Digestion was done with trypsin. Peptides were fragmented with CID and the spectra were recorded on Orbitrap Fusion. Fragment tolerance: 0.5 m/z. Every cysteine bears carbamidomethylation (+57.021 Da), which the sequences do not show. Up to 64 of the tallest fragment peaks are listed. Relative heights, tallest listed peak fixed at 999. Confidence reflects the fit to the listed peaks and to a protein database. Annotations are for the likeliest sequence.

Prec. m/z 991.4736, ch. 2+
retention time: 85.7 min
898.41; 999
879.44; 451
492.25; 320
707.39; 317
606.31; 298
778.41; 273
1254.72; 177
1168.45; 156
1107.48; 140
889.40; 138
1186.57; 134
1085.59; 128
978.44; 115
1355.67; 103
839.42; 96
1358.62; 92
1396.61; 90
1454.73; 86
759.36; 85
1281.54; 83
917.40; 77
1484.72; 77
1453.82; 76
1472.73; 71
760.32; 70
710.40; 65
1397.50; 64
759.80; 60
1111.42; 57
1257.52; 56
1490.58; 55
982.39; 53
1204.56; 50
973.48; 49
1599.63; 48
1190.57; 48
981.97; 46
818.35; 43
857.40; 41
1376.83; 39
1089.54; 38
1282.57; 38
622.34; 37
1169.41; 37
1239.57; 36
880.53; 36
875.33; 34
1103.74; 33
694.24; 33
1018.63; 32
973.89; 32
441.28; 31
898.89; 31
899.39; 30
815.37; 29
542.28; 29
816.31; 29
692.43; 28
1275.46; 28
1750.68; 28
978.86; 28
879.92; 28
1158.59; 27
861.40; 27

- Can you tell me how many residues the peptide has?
  It has 18 residues.

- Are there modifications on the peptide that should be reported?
  No, there is none to report.

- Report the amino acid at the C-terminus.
  R, arginine.

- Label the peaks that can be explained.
  898.41  y16^2
879.44  y8
492.25  y4
707.39  y6
606.31  y5
778.41  y7
1254.72  y11
1107.48  y10
889.40  y16-H2O^2
1186.57  b11-H2O
1085.59  b10-H2O
978.44  y9
1355.67  y12
1358.62  b13-H2O
1484.72  y13
1472.73  b14-H2O
710.40  b7-H2O
1257.52  b12-H2O
1490.58  b14
1204.56  b11
857.40  b8-H2O
1089.54  y10-H2O
875.33  b8
1750.68  b16
861.40  y8-H2O

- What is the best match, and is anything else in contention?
  SVPVDETFEVTATNPYGR [99%]

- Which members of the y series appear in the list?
  y4, y5, y6, y7, y8, y9, y10, y11, y12, y13 and y16.

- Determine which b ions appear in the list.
  b8, b11, b14 and b16.